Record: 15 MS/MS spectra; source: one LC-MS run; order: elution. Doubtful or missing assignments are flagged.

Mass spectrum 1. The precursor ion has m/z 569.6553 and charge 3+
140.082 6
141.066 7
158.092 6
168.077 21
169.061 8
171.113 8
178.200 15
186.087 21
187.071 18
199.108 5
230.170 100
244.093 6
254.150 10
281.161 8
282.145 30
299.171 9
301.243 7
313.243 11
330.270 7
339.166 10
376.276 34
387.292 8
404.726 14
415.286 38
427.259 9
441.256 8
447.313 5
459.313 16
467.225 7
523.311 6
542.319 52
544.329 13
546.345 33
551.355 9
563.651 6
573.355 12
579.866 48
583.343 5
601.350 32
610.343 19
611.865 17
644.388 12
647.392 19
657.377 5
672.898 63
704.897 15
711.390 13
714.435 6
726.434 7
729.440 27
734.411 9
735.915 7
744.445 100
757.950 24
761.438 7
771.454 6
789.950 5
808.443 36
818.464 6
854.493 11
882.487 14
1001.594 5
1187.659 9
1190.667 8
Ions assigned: 376.28 (y1), 523.31 (y2), 610.34 (y3), 711.39 (y4), 808.44 (y5), 404.73 (y5^2), 611.87 (y7^2), 704.90 (y9^2), 761.44 (y10^2), 789.95 (y11^2), 186.09 (b2), 299.17 (b3), 459.31 (y2-CH4SO), 546.35 (y3-CH4SO), 647.39 (y4-CH4SO), 744.45 (y5-CH4SO), 579.87 (y7-CH4SO^2), 672.90 (y9-CH4SO^2), 729.44 (y10-CH4SO^2), 757.95 (y11-CH4SO^2), 168.08 (b2-H2O), 169.06 (b2-NH3), 281.16 (b3-H2O), 282.15 (b3-NH3), 339.17 (b4-NH3), 467.23 (b5-H2O), 882.49 (b7-NH3), 441.26 (b7-H2O^2), 158.09 (a2), 563.65 (prec-H2O^3), 244.09 (internal GEG), 544.33 (internal EGK[TMT6plex]), 601.35 (internal GEGK[TMT6plex]), 230.17 (whole tag)
Sequence: QGLGEGK[TMT6plex]PTSM[Oxidation]K[TMT6plex] (0.99)

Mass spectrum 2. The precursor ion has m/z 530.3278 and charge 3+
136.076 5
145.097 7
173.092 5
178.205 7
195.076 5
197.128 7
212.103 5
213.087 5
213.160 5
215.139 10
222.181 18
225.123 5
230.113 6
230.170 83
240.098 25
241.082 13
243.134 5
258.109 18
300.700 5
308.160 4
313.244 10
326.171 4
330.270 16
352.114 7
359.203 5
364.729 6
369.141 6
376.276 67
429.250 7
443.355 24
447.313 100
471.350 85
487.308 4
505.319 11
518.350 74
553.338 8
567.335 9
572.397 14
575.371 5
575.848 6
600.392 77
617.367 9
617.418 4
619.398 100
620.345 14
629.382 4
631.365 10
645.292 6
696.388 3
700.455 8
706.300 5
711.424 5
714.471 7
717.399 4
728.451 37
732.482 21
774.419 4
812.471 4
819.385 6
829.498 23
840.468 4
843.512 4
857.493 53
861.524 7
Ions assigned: 376.28 (y1), 447.31 (y2), 518.35 (y3), 619.40 (y4), 732.48 (y5), 861.52 (y6), 471.35 (b2), 600.39 (b3), 300.70 (b3^2), 728.45 (b4), 364.73 (b4^2), 857.49 (b5), 429.25 (b5^2), 714.47 (y5-H2O), 843.51 (y6-H2O), 711.42 (b4-NH3), 840.47 (b5-NH3), 330.27 (a1), 443.36 (a2), 572.40 (a3), 700.46 (a4), 829.50 (a5), 145.10 (internal TA-CO), 173.09 (internal TA), 197.13 (internal LT-H2O), 215.14 (internal LT), 225.12 (internal IE-H2O), 230.11 (internal EQ-CO), 240.10 (internal EQ-H2O), 243.13 (internal IE), 258.11 (internal EQ), 230.17 (whole tag)
Sequence: K[TMT6plex]IEQELTAAK[TMT6plex] (0.80); [TMT6plex]-KIEQELTAAK[TMT6plex] (0.15)

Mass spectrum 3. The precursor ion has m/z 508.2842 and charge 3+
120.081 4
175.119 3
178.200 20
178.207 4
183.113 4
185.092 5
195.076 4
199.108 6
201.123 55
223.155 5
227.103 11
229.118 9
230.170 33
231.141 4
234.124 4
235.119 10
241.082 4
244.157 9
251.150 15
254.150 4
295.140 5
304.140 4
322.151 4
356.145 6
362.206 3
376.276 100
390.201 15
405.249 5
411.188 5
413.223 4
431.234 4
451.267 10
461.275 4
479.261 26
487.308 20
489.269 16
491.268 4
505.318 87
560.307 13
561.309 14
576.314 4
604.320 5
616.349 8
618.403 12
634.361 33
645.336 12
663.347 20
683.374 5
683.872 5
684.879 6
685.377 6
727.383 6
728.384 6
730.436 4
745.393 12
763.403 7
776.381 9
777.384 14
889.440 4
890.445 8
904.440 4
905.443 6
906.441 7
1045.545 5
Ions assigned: 376.28 (y1), 505.32 (y2), 618.40 (y3), 390.20 (b1), 489.27 (b2), 560.31 (b3), 776.38 (b5), 904.44 (b6), 487.31 (y2-H2O), 244.16 (y2-H2O^2), 362.21 (a1), 461.28 (a2), 230.17 (whole tag), 561.31 (b3 isotope), 777.38 (b5 isotope), 905.44 (b6 isotope), 906.44 (b6 2nd isotope)
Sequence: [TMT6plex]-C[Carbamidomethyl]VATDQLEK[TMT6plex] via the M+1 peak (0.99)

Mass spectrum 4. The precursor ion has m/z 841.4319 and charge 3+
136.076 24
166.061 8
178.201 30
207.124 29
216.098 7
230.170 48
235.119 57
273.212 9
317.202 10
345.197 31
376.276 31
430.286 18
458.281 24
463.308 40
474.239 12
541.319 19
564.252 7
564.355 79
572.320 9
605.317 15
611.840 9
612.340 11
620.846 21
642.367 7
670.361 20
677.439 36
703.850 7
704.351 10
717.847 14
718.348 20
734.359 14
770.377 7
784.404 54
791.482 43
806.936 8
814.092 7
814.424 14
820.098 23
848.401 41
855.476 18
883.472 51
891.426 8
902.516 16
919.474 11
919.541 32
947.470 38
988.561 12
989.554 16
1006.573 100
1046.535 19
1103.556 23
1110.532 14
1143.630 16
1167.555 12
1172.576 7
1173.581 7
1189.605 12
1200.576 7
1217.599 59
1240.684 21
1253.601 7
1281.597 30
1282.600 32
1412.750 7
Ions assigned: 376.28 (y1), 463.31 (y2), 564.36 (y3), 677.44 (y4), 791.48 (y5), 919.54 (y6), 1006.57 (y7), 1143.63 (y8), 572.32 (y8^2), 1240.68 (y9), 620.85 (y9^2), 345.20 (b1), 458.28 (b2), 605.32 (b3), 734.36 (b4), 848.40 (b5), 947.47 (b6), 1110.53 (b7), 1167.56 (b8), 1281.60 (b9), 902.52 (y6-NH3), 988.56 (y7-H2O), 989.55 (y7-NH3), 611.84 (y9-H2O^2), 541.32 (b3-CH4SO), 670.36 (b4-CH4SO), 784.40 (b5-CH4SO), 883.47 (b6-CH4SO), 1046.54 (b7-CH4SO), 1103.56 (b8-CH4SO), 1217.60 (b9-CH4SO), 317.20 (a1), 430.29 (a2), 919.47 (a6), 1253.60 (a9), 207.12 (internal PH-CO), 216.10 (internal SQ), 235.12 (internal PH), 564.25 (internal PHSQN), 136.08 (immonium Y), 230.17 (whole tag), 612.34 (y9-H2O^2 isotope), 1282.60 (b9 isotope)
Sequence: [TMT6plex]-DLM[Oxidation]ENVYGNPHSQNITSK[TMT6plex] via the M+1 peak (0.99)

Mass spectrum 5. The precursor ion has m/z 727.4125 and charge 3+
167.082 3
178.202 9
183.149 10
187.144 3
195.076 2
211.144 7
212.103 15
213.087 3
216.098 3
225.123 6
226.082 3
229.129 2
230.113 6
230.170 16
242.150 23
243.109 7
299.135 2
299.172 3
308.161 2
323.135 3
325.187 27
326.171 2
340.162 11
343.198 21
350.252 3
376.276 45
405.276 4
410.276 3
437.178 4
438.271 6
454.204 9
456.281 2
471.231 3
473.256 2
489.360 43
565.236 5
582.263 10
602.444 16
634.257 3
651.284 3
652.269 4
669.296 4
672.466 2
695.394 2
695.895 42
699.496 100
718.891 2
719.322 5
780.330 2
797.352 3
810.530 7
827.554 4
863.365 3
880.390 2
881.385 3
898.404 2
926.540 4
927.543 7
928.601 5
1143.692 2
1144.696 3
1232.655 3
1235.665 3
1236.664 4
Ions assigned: 376.28 (y1), 489.36 (y2), 602.44 (y3), 699.50 (y4), 350.25 (y4^2), 827.55 (y5), 928.60 (y6), 1143.69 (y8), 242.15 (b2), 343.20 (b3), 456.28 (b4), 810.53 (y5-NH3), 225.12 (b2-NH3), 325.19 (b3-H2O), 326.17 (b3-NH3), 438.27 (b4-H2O), 183.15 (internal LP-CO), 211.14 (internal LP), 212.10 (internal PN), 216.10 (internal QS), 230.11 (internal QT), 243.11 (internal NQ), 340.16 (internal PNQ), 454.20 (internal PNQN), 582.26 (internal PNQNQ), 669.30 (internal PNQNQS), 230.17 (whole tag), 1144.70 (y8 isotope)
Sequence: IQTLPNQNQSQTQPLLK[TMT6plex] (0.99)

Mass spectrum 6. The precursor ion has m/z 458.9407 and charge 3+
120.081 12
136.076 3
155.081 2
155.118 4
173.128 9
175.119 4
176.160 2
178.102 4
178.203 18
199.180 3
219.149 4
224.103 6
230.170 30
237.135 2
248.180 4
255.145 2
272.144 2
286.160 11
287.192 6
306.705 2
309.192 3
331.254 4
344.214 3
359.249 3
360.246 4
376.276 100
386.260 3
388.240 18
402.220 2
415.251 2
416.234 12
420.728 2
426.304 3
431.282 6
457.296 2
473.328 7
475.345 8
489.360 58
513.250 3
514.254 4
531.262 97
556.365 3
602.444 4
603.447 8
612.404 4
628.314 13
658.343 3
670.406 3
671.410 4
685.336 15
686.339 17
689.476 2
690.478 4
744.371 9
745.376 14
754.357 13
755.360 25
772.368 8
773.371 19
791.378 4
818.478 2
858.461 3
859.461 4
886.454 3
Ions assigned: 376.28 (y1), 489.36 (y2), 602.44 (y3), 689.48 (y4), 287.19 (b1), 416.23 (b2), 531.26 (b3), 628.31 (b4), 685.34 (b5), 772.37 (b6), 359.25 (y1-NH3), 513.25 (b3-H2O), 754.36 (b6-H2O), 388.24 (a2), 744.37 (a6), 155.08 (internal PG), 230.17 (whole tag), 514.25 (b3-H2O isotope), 603.45 (y3 isotope), 686.34 (b5 isotope), 690.48 (y4 isotope), 745.38 (a6 isotope), 755.36 (b6-H2O isotope), 773.37 (b6 isotope)
Sequence: [TMT6plex]-GEDPGSLIK[TMT6plex] via the M+1 peak (0.99)

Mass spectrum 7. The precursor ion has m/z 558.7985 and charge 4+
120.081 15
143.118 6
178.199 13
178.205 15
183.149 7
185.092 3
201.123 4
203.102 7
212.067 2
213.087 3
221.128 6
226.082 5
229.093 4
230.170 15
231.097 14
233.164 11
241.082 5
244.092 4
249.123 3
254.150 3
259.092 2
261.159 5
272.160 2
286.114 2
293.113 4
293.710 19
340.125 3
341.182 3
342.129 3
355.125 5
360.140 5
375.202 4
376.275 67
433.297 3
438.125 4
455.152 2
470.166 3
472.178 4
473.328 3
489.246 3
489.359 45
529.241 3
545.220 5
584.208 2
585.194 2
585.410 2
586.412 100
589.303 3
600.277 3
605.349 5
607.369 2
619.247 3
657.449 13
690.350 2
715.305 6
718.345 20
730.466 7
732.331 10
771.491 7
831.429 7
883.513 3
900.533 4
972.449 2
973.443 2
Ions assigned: 376.28 (y1), 489.36 (y2), 586.41 (y3), 293.71 (y3^2), 657.45 (y4), 771.49 (y5), 900.53 (y6), 261.16 (b2), 375.20 (b3), 489.25 (b4), 732.33 (b7), 883.51 (y6-NH3), 529.24 (b5-NH3), 600.28 (b6-NH3), 715.31 (b7-NH3), 972.45 (b10-NH3), 233.16 (a2), 201.12 (internal LS), 203.10 (internal TE-CO), 213.09 (internal TE-H2O), 226.08 (internal EN-H2O), 229.09 (internal NN), 231.10 (internal TE), 241.08 (internal EE-H2O), 244.09 (internal EN), 254.15 (internal GIT-H2O), 259.09 (internal EE), 272.16 (internal GIT), 286.11 (internal NNG), 342.13 (internal TEE-H2O), 360.14 (internal TEE), 120.08 (immonium F), 230.17 (whole tag)
Sequence: IFNNGADLSGITEENAPLK[TMT6plex] (0.99)

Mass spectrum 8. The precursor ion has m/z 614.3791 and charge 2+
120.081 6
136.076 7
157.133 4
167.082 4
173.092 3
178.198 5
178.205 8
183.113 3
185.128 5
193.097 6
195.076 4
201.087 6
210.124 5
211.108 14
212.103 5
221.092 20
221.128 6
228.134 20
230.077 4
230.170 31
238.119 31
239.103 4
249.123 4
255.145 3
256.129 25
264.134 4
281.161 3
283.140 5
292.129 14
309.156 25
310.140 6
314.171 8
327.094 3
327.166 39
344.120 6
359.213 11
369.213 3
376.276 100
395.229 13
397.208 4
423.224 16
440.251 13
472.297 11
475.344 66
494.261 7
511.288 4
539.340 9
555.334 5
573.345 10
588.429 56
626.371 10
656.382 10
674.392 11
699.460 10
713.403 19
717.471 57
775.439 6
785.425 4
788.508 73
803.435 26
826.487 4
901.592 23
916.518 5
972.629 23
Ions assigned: 376.28 (y1), 717.47 (y4), 788.51 (y5), 369.21 (b4), 440.25 (b5), 511.29 (b6), 699.46 (y4-H2O), 238.12 (internal TGP-H2O), 256.13 (internal TGP), 327.17 (internal TGPA), 230.17 (whole tag)
Sequence: LTGPAAVELK[TMT6plex] (0.40)

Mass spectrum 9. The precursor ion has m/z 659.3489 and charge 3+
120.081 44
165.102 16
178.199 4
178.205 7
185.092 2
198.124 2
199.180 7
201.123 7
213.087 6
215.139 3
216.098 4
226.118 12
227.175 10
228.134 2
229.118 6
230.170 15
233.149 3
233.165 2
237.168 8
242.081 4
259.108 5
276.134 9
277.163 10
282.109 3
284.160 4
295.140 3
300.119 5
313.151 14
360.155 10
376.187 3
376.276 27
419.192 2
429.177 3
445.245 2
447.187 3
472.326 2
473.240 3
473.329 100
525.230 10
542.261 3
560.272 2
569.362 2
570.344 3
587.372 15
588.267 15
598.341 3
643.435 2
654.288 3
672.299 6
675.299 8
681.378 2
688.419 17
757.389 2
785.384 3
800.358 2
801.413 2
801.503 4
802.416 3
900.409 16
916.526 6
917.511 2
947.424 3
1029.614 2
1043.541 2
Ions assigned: 376.28 (y1), 473.33 (y2), 237.17 (y2^2), 587.37 (y3), 688.42 (y4), 801.50 (y5), 916.53 (y6), 1029.61 (y7), 276.13 (b2), 800.36 (b7), 947.42 (b8), 569.36 (y3-H2O), 570.34 (y3-NH3), 259.11 (b2-NH3), 185.09 (internal SP), 198.12 (internal QP-CO), 201.12 (internal LD-CO), 213.09 (internal PD), 215.14 (internal IT), 216.10 (internal QS), 226.12 (internal QP), 229.12 (internal LD), 282.11 (internal SPD-H2O), 295.14 (internal PQS-H2O), 300.12 (internal SPD), 313.15 (internal PQS), 360.16 (internal PDF), 376.19 (internal DFL), 447.19 (internal SPDF), 473.24 (internal PDFL), 525.23 (internal PQSPD), 588.27 (internal PDFLD), 672.30 (internal PQSPDF), 120.08 (immonium F), 230.17 (whole tag)
Sequence: FQPQSPDFLDITNPK[TMT6plex] (0.99)

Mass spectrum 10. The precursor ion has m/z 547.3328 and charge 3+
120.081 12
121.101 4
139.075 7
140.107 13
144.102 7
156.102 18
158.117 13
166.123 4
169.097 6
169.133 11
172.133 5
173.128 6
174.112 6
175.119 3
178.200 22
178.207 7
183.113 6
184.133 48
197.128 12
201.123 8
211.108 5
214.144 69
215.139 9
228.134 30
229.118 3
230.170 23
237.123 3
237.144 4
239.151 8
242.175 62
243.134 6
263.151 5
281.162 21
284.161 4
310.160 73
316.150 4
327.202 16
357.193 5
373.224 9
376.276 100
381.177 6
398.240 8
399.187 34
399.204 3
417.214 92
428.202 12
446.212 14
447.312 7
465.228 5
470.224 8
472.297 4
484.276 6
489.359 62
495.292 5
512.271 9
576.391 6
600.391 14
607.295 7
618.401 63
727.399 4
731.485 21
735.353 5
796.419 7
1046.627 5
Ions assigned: 376.28 (y1), 489.36 (y2), 618.40 (y3), 731.49 (y4), 1046.63 (y7), 228.13 (b2), 327.20 (b3), 398.24 (b4), 495.29 (b5), 796.42 (b8), 600.39 (y3-H2O), 211.11 (b2-NH3), 284.16 (internal PVS), 316.15 (internal SDI), 399.19 (internal PVSD), 512.27 (internal PVSDI), 230.17 (whole tag)
Sequence: LNVAPVSDIIEIK[TMT6plex] (0.99)

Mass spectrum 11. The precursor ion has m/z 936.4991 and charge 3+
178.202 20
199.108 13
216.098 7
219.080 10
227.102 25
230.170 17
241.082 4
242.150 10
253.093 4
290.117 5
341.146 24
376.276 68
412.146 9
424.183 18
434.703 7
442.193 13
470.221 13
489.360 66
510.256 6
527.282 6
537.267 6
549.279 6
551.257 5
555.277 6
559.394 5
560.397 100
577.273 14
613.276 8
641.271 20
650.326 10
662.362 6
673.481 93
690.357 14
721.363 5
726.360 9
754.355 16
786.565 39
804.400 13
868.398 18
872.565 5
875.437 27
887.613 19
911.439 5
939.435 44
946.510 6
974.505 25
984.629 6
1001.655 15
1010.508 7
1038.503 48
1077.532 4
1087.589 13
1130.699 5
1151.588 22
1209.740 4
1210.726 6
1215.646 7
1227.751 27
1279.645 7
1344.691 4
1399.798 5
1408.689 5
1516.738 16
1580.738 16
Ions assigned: 376.28 (y1), 489.36 (y2), 560.40 (y3), 673.48 (y4), 786.57 (y5), 887.61 (y6), 1001.66 (y7), 1130.70 (y8), 1227.75 (y9), 1399.80 (y11), 219.08 (b2), 290.12 (b3), 641.27 (b6), 754.36 (b7), 868.40 (b8), 434.70 (b8^2), 939.44 (b9), 470.22 (b9^2), 1038.50 (b10), 1151.59 (b11), 1279.65 (b12), 1408.69 (b13), 1580.74 (b15), 984.63 (y7-NH3), 1209.74 (y9-H2O), 1210.73 (y9-NH3), 577.27 (b6-CH4SO), 690.36 (b7-CH4SO), 804.40 (b8-CH4SO), 875.44 (b9-CH4SO), 974.51 (b10-CH4SO), 1087.59 (b11-CH4SO), 1215.65 (b12-CH4SO), 1344.69 (b13-CH4SO), 1516.74 (b15-CH4SO), 613.28 (a6), 726.36 (a7), 911.44 (a9), 1010.51 (a10), 199.11 (internal PE-CO), 216.10 (internal NT), 227.10 (internal PE), 242.15 (internal LQ), 253.09 (internal DH), 341.15 (internal PEN), 442.19 (internal PENT), 555.28 (internal PENTL), 230.17 (whole tag)
Sequence: M[Oxidation]AAVDHINAVLQEGDPENTLLALK[TMT6plex] (0.99)

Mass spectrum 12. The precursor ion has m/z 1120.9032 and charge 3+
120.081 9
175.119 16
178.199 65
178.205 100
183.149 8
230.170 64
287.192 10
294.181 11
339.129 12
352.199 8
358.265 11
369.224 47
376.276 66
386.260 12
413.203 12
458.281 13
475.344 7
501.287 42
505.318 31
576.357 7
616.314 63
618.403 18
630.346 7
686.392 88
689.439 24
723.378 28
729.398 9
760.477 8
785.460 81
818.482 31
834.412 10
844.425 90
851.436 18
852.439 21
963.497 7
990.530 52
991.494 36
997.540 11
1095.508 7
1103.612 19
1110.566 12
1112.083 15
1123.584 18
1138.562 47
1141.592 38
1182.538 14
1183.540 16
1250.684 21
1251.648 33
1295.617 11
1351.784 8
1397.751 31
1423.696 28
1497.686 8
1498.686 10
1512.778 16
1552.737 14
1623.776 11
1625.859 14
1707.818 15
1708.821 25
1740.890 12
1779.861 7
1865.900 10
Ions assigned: 175.12 (y1), 369.22 (y3), 723.38 (y6), 851.44 (y7), 1095.51 (y9), 1182.54 (y10), 1295.62 (y11), 1497.69 (y13), 1707.82 (y15), 1138.56 (y21^2), 458.28 (b2), 686.39 (b4), 785.46 (b5), 997.54 (b7), 1141.59 (b9), 352.20 (y3-NH3), 834.41 (y7-NH3), 1123.58 (b9-H2O), 294.18 (internal PPV), 413.20 (internal PLSD), 120.08 (immonium F), 230.17 (whole tag), 852.44 (y7 isotope), 1183.54 (y10 isotope), 1498.69 (y13 isotope), 1708.82 (y15 isotope)
Sequence: [TMT6plex]-LDLDVPDSGPPVFAPLSDISEDQPQEPPR via the M+1 peak (0.99)

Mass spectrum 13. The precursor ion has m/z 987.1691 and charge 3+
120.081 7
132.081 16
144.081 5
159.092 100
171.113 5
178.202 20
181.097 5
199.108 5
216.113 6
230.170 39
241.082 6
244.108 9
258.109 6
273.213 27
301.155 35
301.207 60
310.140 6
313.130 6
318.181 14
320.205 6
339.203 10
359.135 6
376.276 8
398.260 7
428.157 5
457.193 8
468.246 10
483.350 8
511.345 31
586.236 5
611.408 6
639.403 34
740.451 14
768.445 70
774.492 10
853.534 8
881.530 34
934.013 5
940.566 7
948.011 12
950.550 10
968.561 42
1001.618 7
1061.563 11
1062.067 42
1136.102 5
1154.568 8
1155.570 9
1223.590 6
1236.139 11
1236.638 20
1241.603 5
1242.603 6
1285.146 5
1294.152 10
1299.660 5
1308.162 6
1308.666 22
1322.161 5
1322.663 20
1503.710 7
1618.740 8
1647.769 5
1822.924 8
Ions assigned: 318.18 (y2), 301.21 (b1), 398.26 (b2), 511.35 (b3), 639.40 (b4), 768.45 (b5), 881.53 (b6), 968.56 (b7), 1061.56 (b17^2), 1647.77 (y14-NH3), 950.55 (b7-H2O), 273.21 (a1), 483.35 (a3), 611.41 (a4), 740.45 (a5), 853.53 (a6), 940.57 (a7), 171.11 (internal PT-CO), 181.10 (internal PT-H2O), 199.11 (internal PT), 216.11 (internal GW-CO), 244.11 (internal GW), 258.11 (internal QE), 339.20 (internal PLQ), 359.14 (internal N[Deamidated]GW), 457.19 (internal PTEE), 468.25 (internal PLQE), 586.24 (internal PTEEE), 120.08 (immonium F), 159.09 (immonium W), 230.17 (whole tag)
Sequence: [TMT6plex]-APLQELSPTEEEALRLDFSNN[Deamidated]GWL (0.25); [TMT6plex]-APLQELSPTEEEALRLDFSN[Deamidated]NGWL (0.15)

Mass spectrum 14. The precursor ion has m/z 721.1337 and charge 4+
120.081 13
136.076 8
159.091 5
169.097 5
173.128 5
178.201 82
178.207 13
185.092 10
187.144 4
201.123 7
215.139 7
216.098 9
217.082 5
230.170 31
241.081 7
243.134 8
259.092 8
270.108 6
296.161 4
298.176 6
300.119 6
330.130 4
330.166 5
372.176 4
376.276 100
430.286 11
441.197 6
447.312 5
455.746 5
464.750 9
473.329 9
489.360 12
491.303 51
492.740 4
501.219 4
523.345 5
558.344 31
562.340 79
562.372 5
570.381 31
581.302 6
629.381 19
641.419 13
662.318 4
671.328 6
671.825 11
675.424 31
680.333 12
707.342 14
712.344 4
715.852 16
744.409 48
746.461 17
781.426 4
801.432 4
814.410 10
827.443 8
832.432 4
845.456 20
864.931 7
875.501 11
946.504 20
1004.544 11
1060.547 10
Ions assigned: 376.28 (y1), 491.30 (y2), 562.34 (y3), 675.42 (y4), 746.46 (y5), 875.50 (y6), 1004.54 (y7), 430.29 (b2), 558.34 (b3), 629.38 (b4), 744.41 (b5), 845.46 (b6), 946.50 (b7), 1060.55 (b8), 827.44 (b6-H2O), 187.14 (internal LT-CO), 215.14 (internal LT), 216.10 (internal TN), 217.08 (internal DT), 241.08 (internal EE-H2O), 243.13 (internal LE), 259.09 (internal EE), 330.13 (internal EEA), 372.18 (internal LEE), 230.17 (whole tag)
Sequence: [TMT6plex]-SLQADTTNTDTALTTLEEALADK[TMT6plex] via the M+1 peak (0.99)

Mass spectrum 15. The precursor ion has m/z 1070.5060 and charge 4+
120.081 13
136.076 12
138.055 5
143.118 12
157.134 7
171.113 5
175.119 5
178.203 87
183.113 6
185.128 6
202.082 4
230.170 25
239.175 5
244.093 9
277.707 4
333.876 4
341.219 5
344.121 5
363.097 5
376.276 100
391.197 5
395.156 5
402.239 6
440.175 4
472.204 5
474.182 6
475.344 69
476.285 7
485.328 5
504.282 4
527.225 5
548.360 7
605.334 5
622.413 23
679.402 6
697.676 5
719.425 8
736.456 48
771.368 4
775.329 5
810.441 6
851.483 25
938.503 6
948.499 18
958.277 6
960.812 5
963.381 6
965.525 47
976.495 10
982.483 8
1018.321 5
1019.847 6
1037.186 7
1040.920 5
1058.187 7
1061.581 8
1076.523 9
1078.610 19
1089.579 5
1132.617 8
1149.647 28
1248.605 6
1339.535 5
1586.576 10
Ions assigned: 376.28 (y1), 475.34 (y2), 622.41 (y3), 736.46 (y4), 851.48 (y5), 965.53 (y6), 1078.61 (y7), 1149.65 (y8), 171.11 (b2), 341.22 (b4), 504.28 (b5), 605.33 (b6), 1076.52 (b10), 719.43 (y4-NH3), 948.50 (y6-NH3), 1061.58 (y7-NH3), 1132.62 (y8-NH3), 976.50 (y17-NH3^2), 143.12 (a2), 476.29 (a5), 157.13 (internal IA-CO), 185.13 (internal IA), 202.08 (internal NS), 244.09 (internal DQ), 344.12 (internal NDN), 363.10 (internal SC[Carbamidomethyl]D), 472.20 (internal EDQV), 474.18 (internal TEDQ), 120.08 (immonium F), 136.08 (immonium Y), 230.17 (whole tag)
Sequence: GILGYTEDQVVSC[Carbamidomethyl]DFNSNSHSSTFDAGAGIALNDNFVK[TMT6plex] (0.90)

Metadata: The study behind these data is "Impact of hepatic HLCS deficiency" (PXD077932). The sample under study is from Mus musculus. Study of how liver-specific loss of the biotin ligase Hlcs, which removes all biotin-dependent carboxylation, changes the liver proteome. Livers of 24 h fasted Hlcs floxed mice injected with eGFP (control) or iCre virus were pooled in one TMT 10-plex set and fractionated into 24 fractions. The proteins had been digested by trypsin. The instrument was Orbitrap Fusion Lumos, and the fragmentation method was HCD.